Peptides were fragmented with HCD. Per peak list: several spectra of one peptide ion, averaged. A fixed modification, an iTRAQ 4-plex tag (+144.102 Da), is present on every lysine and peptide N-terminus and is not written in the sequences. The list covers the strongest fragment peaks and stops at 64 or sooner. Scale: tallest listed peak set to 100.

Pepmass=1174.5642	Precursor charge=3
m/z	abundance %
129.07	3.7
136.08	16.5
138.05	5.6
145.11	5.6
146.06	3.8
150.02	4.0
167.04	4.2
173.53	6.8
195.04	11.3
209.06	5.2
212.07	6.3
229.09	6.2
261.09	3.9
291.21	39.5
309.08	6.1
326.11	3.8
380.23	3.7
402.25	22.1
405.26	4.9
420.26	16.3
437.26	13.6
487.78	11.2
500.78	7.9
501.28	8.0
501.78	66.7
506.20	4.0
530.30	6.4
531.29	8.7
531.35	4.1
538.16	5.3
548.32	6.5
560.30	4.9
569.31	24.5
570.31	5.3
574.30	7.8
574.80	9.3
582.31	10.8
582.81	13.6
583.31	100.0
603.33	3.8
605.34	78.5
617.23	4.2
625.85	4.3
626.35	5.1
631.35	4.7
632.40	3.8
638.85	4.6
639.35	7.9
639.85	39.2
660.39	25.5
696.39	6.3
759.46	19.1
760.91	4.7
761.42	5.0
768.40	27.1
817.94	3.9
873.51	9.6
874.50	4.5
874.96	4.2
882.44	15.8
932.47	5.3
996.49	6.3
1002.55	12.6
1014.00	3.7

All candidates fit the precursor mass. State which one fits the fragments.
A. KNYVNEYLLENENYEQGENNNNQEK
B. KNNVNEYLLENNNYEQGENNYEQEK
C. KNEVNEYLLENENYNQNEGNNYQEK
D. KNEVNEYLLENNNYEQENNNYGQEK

D

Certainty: 99%
Peaks accounted for:
| m/z | ion |
|---|---|
| 136.08 | immonium Y |
| 145.11 | whole tag |
| 229.09 | int(NN) |
| 291.21 | y1 |
| 380.23 | b4++ |
| 402.25 | y2-H2O |
| 420.26 | y2 |
| 437.26 | b5++ |
| 501.78 | b6++ |
| 506.20 | int(NNNY) |
| 530.30 | y3-H2O |
| 531.29 | y3-NH3 |
| 531.35 | b2 |
| 548.32 | y3 |
| 574.30 | b7-H2O++ |
| 574.80 | b7-NH3++ |
| 583.31 | b7++ |
| 605.34 | y4 |
| 632.40 | a3 |
| 639.85 | b8++ |
| 660.39 | b3 |
| 696.39 | b9++ |
| 759.46 | b4 |
| 760.91 | b10++ |
| 761.42 | b10++ iso1 |
| 768.40 | y5 |
| 817.94 | b11++ |
| 873.51 | b5 |
| 874.96 | b12++ |
| 882.44 | y6 |
| 996.49 | y7 |
| 1002.55 | b6 |